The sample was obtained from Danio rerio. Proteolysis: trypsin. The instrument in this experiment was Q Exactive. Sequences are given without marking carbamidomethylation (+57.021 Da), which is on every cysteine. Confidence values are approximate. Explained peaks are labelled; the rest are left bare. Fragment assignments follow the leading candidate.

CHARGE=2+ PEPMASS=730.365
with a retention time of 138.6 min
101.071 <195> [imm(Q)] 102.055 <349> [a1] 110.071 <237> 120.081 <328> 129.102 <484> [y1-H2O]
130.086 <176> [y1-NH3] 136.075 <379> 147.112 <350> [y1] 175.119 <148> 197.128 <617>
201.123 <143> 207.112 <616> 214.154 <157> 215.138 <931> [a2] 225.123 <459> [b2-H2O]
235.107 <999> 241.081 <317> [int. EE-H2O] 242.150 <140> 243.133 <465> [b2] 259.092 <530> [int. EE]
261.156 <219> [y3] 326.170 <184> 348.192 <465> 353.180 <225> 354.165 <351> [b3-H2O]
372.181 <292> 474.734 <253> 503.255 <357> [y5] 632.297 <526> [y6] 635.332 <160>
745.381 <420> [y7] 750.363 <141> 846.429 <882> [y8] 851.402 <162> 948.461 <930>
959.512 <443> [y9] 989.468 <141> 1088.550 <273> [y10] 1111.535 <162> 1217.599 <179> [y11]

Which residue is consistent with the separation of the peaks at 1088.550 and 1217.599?
Observed difference: 129.049. Matching residue: glutamate (E). Residue mass: 129.043.

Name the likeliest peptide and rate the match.
1) ELEELTLENQGGK (firm, 99%)